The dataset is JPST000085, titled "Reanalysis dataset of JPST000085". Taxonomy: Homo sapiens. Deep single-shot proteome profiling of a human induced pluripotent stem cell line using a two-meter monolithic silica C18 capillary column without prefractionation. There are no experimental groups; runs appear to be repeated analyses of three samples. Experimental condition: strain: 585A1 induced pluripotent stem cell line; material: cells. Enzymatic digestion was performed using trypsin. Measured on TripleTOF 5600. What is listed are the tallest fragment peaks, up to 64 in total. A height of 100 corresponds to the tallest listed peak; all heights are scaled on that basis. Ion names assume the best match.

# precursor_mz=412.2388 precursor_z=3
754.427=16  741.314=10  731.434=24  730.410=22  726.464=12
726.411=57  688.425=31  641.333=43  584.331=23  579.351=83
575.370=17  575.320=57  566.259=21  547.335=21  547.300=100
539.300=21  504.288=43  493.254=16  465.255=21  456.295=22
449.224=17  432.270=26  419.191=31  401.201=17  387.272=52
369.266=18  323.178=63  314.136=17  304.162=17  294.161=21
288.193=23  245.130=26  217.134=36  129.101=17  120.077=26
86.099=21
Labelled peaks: 387.272 = y3; 547.300 = y4; 731.434 = y6; 294.161 = b3; 504.288 = b5; 575.320 = b6; 688.425 = b7; 465.255 = b9-18^2; 547.335 = a6; 86.099 = imm L/I
Suggested sequence: GHVPLALC(+57.02)VLR 95%
Modified residues: carbamidomethylation on C8; Formula: C55H95N17O13S; Error: -5.7 ppm; Share of listed intensity explained: 36%; Bonds covered: 5 of 10; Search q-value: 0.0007; Protein's organism: Homo sapiens; Residues whose order the peaks leave open: G1-V3, P4-L5, V9-R11